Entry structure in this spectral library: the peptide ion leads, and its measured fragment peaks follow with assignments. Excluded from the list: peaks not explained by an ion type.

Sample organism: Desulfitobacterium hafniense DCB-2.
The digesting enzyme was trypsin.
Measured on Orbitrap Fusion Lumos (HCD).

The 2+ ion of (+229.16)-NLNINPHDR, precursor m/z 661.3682
110.072 22 <immonium H>
158.094 6 <y1-NH3>
175.121 100 <y1>
207.126 16 <int. PH-CO>
228.136 11 <int. LN>
230.172 60 <whole tag>
235.121 44 <int. PH>
253.095 19 <int. HD>
290.149 16 <y2>
316.221 19 <a1>
344.217 48 <b1>
349.166 10 <int. NPH>
350.150 16 <int. PHD>
410.182 21 <y3-NH3>
427.209 7 <y3>
429.307 14 <a2>
457.303 26 <b2>
464.193 5 <int. NPHD>
507.236 27 <y4-NH3>
524.263 29 <y4>
543.351 16 <a3>
571.347 86 <b3>
574.312 6 <b8^2+>
621.280 21 <y5-NH3>
638.307 12 <y5>
652.856 14 <precursor-NH3^2+>
656.436 19 <a4>
684.432 33 <b4>
751.390 8 <y6>
770.482 8 <a5>
781.448 11 <b5-NH3>
798.475 65 <b5>
848.409 13 <y7-NH3>
865.436 13 <y7>
978.521 17 <y8>
1147.614 9 <b8>
ID confidence: 0.99

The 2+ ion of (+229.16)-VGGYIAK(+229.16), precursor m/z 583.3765
136.077 6 <immonium Y>
230.172 100 <whole tag>
278.116 5 <int. GGY>
301.247 24 <a1>
329.242 19 <b1>
376.280 24 <y1>
386.264 8 <b2>
391.201 2 <int. GGYI>
415.291 3 <a3>
443.287 16 <b3>
447.318 29 <y2>
560.403 14 <y3>
578.357 24 <a4>
606.352 37 <b4>
691.442 11 <a5>
719.437 23 <b5>
723.468 6 <y4>
762.480 2 <a6>
780.491 7 <y5>
790.475 14 <b6>
837.512 43 <y6>
ID confidence: 0.99